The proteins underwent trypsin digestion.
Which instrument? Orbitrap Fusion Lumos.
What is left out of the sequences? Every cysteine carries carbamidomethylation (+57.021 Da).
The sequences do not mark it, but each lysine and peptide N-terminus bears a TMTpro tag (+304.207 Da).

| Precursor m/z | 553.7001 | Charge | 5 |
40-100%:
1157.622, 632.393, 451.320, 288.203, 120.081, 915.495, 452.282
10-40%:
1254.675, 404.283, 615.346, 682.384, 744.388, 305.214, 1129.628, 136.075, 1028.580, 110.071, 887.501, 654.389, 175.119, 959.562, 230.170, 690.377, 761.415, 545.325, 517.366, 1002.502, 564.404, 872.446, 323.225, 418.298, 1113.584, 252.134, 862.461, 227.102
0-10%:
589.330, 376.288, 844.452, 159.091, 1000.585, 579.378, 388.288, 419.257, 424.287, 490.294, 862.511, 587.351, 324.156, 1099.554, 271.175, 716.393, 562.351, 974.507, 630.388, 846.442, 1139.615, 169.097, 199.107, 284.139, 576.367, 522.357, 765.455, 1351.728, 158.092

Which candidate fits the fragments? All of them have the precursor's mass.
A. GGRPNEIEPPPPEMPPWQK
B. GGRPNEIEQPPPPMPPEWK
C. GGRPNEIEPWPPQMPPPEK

Option A.

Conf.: secure, 99%
Ions assigned:
1157.622  b8
451.320  y1
915.495  b6
1254.675  b9
305.214  intact tag
1129.628  a8
1028.580  b7
887.501  a6
959.562  y5
159.091  immonium W
1000.585  a7
579.378  y2
419.257  b2
862.511  y4
324.156  internal EPP
562.351  y2-NH3
1139.615  b8-H2O
765.455  y3
1351.728  b10